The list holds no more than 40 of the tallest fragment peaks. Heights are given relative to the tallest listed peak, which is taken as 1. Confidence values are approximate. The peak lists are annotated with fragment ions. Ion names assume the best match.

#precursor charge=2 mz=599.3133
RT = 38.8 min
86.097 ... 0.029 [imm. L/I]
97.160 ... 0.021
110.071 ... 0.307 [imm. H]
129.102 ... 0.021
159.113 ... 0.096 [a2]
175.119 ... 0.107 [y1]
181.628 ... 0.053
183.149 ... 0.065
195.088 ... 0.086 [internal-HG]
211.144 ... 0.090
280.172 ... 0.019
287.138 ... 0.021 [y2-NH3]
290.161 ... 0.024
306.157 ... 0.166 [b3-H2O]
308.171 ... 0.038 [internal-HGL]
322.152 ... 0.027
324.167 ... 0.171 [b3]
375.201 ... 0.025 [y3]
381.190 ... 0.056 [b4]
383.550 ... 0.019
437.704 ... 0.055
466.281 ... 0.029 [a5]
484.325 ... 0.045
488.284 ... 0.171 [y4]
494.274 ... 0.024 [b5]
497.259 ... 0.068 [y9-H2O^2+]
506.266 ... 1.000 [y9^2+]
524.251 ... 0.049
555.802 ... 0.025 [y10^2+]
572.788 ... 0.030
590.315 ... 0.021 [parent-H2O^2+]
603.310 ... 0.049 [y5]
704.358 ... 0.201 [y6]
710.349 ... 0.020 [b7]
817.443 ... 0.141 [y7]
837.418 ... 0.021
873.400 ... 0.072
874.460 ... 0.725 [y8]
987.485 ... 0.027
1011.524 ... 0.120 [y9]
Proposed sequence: SVHGLTDIAER
Estimated confidence: 99%
PTMs: none
Matched intensity: 85%
Specificity: one end was not made by the enzyme
Residues whose order the peaks leave open: A9-E10

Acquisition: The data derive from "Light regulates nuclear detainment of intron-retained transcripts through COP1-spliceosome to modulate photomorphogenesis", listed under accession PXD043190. Taxonomy: Arabidopsis thaliana. Experimental condition: genotype: DCS2 overexpression (YFP tag); treatment: immunoprecipitation bait DCS2 (YFP tag). Protein digestion was performed with trypsin. Precursors were fragmented using HCD; instrument: Orbitrap Fusion.